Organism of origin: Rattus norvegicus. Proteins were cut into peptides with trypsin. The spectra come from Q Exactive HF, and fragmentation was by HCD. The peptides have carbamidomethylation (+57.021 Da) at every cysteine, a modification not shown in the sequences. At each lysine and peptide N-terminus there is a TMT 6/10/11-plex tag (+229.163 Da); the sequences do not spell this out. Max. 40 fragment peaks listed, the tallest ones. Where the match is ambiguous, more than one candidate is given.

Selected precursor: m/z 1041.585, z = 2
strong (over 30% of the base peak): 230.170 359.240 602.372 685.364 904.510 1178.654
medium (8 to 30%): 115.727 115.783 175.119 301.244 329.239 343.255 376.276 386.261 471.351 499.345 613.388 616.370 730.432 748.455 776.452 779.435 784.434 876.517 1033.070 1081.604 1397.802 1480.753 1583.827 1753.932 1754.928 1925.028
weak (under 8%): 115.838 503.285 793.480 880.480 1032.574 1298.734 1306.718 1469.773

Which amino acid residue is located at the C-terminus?
Arginine (R)

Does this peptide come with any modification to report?
No, nothing to report.

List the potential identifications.
VGINYQPPTVVPGGDLAR [99%]

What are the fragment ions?
ion	m/z
b(6)	904.510
y(12)	1178.654
y(7)	685.364
cleaved tag	230.170
y(3)	359.240
prec-17^2	1033.070
b(5)	776.452
b(4)	613.388
b(1)	329.239
b(3)	499.345
a(6)	876.517
b(11)	1397.802
y(1)	175.119
b(2)	386.261
a(1)	301.244
a(5)	748.455
y(11)	1081.604
y(15)	1583.827
y(8)	784.434
y(17) isotope	1754.928
a(3)	471.351
y(17)	1753.932
y(13)	1306.718
prec-18^2	1032.574
y(14)	1469.773
b(10)	1298.734